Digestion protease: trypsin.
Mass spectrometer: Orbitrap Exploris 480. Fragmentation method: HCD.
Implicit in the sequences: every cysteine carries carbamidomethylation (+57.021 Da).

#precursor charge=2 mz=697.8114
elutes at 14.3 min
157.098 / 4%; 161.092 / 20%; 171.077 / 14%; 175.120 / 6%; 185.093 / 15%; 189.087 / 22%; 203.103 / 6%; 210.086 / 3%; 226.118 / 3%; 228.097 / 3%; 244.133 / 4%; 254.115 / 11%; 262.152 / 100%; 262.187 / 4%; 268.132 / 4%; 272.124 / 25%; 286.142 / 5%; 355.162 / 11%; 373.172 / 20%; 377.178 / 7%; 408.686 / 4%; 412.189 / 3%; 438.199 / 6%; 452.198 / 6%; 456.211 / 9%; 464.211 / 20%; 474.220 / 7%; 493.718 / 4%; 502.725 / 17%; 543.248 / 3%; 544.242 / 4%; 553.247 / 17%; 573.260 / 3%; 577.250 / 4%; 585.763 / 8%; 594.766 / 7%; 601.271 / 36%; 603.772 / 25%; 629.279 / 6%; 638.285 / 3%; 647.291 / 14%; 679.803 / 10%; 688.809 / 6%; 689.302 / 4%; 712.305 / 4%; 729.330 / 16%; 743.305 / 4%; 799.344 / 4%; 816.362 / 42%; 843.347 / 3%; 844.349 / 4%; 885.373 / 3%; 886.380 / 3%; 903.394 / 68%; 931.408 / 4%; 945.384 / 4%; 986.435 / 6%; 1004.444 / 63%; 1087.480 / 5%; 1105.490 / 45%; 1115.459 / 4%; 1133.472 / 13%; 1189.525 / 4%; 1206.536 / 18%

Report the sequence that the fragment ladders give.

Precursor at m/z 697.8114 and 2+, hence neutral mass 1393.608 Da.

The y series is read from the C-terminus and starts from water plus a proton (19.018):
y1 175.120: +156.102 = R
y2 262.152: +87.032 = S
y3 377.178: +115.026 = D
y4 464.211: +87.033 = S
y5 601.271: +137.060 = H
y6 729.330: +128.059 = Q
y7 816.362: +87.032 = S
y8 903.394: +87.032 = S
y9 1004.444: +101.050 = T
y10 1105.490: +101.046 = T
y11 1206.536: +101.046 = T
Step from the last y ion to MH+: 188.08 = possibly G + M, or S + T

b series read N-terminus first; origin at a proton (1.007):
b2 189.087: +188.080 = possibly G + M, or S + T
b? 931.408: +742.321 = a gap, left open
b? 1133.472: +202.064 = possibly A + M, or D + S
Spacing between the final b ion and MH+ minus water: 243.13 = possibly D + K, or R + S

Sequence with mass gaps: [gap 188.080]TTTSSQHSDSR.

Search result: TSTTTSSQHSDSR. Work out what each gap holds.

The gap of 188.080 is TS, calculated 188.080.
Its calculated mass is 1393.607 Da, and the precursor gives 1393.608.

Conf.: 0.99
Assigned peaks: 161.092 a2, 171.077 b2-H2O, 175.120 y1, 185.093 int. TT-H2O, 189.087 b2, 203.103 int. TT, 262.152 y2, 272.124 b3-H2O, 373.172 b4-H2O, 377.178 y3, 408.686 y7++, 452.198 y8++, 464.211 y4, 474.220 b5-H2O, 493.718 y9-H2O++, 502.725 y9++, 544.242 y10-H2O++, 553.247 y10++, 594.766 y11-H2O++, 601.271 y5, 603.772 y11++, 638.285 y12-H2O++, 647.291 y12++, 688.809 prec-H2O++, 689.302 prec-NH3++, 712.305 y6-NH3, 729.330 y6, 816.362 y7, 903.394 y8, 931.408 b9, 986.435 y9-H2O, 1004.444 y9, 1087.480 y10-H2O, 1105.490 y10, 1115.459 b11-H2O, 1133.472 b11, 1206.536 y11